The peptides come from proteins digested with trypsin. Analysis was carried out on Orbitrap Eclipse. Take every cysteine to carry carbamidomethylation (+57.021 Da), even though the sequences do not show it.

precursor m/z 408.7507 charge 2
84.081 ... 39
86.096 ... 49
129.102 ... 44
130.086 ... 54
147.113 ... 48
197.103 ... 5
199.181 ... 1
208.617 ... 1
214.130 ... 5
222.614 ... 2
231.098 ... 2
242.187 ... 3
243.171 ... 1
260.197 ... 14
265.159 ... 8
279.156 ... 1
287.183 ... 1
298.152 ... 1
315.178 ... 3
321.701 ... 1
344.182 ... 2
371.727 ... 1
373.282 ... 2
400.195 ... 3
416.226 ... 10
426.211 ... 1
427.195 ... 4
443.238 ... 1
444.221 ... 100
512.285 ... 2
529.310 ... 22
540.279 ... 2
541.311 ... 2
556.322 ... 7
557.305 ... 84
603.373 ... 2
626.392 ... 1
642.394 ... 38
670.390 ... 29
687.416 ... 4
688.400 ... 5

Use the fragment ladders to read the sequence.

The precursor's neutral mass is 815.487 Da, given m/z 408.7507 and charge 2+.

y ladder as read from the C-terminus, with water plus a proton (19.018) as the base:
y1 147.113: +128.095 = K
y2 260.197: +113.084 = L/I
y3 373.282: +113.085 = L/I
y5 603.373: +230.091 = a gap that may be E + T, or M + V (this step gives no order)
MH+ exceeds the last y ion by 213.12, corresponding to a gap that may be G + R, or N + V (this step gives no order)

From the N-terminus, the b series, with one proton (1.007) as its origin:
b2 214.130: +213.123 = a gap that may be G + R, or N + V (this step gives no order)
b3 315.178: +101.048 = T
b4 444.221: +129.043 = E
b5 557.305: +113.084 = L/I
b6 670.390: +113.085 = L/I
Spacing between the final b ion and MH+ minus water: 128.09 = K

Result: <gap 213.123>TELLK, incomplete where a mass is shown. Mass does not tell L from I, so L stands for either.

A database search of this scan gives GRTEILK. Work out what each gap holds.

213.123: GR, 213.123 by calculation
Calculated mass 815.487 Da; observed 815.487 Da.

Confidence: 98%
Assignments:
imm K-NH3: 84.08
imm L/I: 86.10
y1-H2O: 129.10
y1-NH3: 130.09
y1: 147.11
b2-NH3: 197.10
b2: 214.13
b4++: 222.61
int. TE: 231.10
y2-H2O: 242.19
y2-NH3: 243.17
y2: 260.20
b5++: 279.16
a3: 287.18
b3-NH3: 298.15
b3: 315.18
int. TEI: 344.18
y6-NH3++: 371.73
y3: 373.28
a4: 416.23
b4-H2O: 426.21
b4-NH3: 427.20
b4: 444.22
a5: 529.31
b5-NH3: 540.28
b5: 557.31
y5: 603.37
a6: 642.39
b6: 670.39